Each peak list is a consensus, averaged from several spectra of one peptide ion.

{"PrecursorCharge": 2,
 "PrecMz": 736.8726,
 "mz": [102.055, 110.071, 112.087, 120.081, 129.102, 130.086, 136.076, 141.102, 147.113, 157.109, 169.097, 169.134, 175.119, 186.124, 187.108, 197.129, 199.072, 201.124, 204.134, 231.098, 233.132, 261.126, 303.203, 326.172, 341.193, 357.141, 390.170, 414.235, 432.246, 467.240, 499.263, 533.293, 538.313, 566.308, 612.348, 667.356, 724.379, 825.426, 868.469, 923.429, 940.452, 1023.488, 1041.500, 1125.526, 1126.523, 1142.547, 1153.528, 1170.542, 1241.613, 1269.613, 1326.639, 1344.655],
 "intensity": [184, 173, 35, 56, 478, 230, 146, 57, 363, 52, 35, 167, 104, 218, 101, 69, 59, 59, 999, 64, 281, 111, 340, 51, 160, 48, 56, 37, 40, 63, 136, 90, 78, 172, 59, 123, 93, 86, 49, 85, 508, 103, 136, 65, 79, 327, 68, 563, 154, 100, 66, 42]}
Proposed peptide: RYFVTGTDTEVGK
Match probability: 99%
Runners-up: -
Cleavages seen: 10 of 12
Peak assignments: {"102.055": "imm(E)", "112.087": "imm(R-17)", "120.081": "imm(F)", "129.102": "y1-18", "130.086": "y1-17", "136.076": "imm(Y)", "147.113": "y1", "186.124": "y2-18", "187.108": "y2-17", "201.124": "VT internal", "204.134": "y2", "231.098": "TE internal", "303.203": "y3", "414.235": "y4-18", "432.246": "y4", "467.240": "b3", "533.293": "y5", "538.313": "a4", "566.308": "b4", "667.356": "b5", "724.379": "b6", "825.426": "b7", "923.429": "b8-17", "940.452": "b8", "1023.488": "b9-18", "1041.500": "b9", "1142.547": "a10", "1170.542": "b10", "1241.613": "a11", "1269.613": "b11", "1326.639": "b12"}

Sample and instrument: Organism: Escherichia coli. Fragmentation was carried out by HCD.